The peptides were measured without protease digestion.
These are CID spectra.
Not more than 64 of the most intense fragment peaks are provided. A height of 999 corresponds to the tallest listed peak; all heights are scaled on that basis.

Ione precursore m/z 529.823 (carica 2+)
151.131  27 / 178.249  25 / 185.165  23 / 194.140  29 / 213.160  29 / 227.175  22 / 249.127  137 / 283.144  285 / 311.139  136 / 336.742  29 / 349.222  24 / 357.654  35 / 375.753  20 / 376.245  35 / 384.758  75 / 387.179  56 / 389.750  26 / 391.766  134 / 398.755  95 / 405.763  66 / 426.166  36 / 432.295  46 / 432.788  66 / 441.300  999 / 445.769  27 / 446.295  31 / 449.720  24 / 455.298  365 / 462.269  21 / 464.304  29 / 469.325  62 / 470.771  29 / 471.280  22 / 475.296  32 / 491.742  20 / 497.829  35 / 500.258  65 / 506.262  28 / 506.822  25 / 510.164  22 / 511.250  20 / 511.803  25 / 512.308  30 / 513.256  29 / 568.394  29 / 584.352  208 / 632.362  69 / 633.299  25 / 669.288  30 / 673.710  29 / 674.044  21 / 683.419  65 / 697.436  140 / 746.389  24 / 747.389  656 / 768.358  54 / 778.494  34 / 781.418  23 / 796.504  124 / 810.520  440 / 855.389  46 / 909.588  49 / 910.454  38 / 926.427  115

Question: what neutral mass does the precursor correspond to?
Neutral mass = 2 × (m/z − 1.00728) = 1057.631 Da.

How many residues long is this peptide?
The peptide has 9 residues.

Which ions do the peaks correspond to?
249.127 (y2), 475.296 (y4), 469.325 (b4), 584.352 (b5), 697.436 (b6), 349.222 (b6++), 810.520 (b7), 405.763 (b7++), 909.588 (b8), 455.298 (b8++), 446.295 (b8-H2O++)

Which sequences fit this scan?
ARLKDIIVM, confident, 99%
Probably co-isolated: FYDDKVSAL [z=2] - 311.139 (b2), 426.166 (b3), 632.362 (y6), 669.288 (b5), 747.389 (y7), 768.358 (b6), 855.389 (b7), 910.454 (y8), 926.427 (b8)